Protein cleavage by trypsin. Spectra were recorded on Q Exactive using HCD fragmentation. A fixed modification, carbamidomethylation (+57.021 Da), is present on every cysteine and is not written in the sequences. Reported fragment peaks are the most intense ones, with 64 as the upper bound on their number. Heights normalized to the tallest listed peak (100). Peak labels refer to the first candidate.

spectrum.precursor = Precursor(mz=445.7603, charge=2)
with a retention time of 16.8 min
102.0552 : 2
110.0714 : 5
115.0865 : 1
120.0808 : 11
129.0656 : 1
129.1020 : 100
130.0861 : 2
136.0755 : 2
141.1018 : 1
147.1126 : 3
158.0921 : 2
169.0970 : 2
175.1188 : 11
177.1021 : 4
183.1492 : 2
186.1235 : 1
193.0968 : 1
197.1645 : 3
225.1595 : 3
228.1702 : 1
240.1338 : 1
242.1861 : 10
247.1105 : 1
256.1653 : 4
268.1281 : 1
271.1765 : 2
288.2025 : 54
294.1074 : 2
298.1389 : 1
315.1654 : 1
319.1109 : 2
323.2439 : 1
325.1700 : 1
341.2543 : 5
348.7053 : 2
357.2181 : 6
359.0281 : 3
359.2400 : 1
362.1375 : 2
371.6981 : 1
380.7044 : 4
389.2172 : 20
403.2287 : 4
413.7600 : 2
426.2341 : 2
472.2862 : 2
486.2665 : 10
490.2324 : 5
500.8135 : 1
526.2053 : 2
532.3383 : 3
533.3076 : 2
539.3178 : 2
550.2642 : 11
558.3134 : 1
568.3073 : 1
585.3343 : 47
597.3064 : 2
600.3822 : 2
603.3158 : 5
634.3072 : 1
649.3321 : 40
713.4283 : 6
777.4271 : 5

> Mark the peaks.
175.1188 = y_1 | 288.2025 = y_2 | 403.2287 = y_3 | 550.2642 = y_4 | 649.3321 = y_5 | 325.1700 = y_5(2+) | 777.4271 = y_6 | 389.2172 = y_6(2+) | 242.1861 = b_2 | 341.2543 = b_3 | 603.3158 = b_5 | 158.0921 = y_1-17 | 271.1765 = y_2-17 | 486.2665 = y_4-64 | 585.3343 = y_5-64 | 713.4283 = y_6-64 | 357.2181 = y_6-64(2+) | 380.7044 = y_6-17(2+) | 225.1595 = b_2-17 | 323.2439 = b_3-18 | 539.3178 = b_5-64 | 413.7600 = parent-64(2+) | 228.1702 = KV internal | 247.1105 = VM(+15.99) internal | 362.1375 = VM(+15.99)D internal | 490.2324 = KVM(+15.99)D internal

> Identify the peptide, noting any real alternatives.
LKVM(+15.99)DLR [near certain, 99%]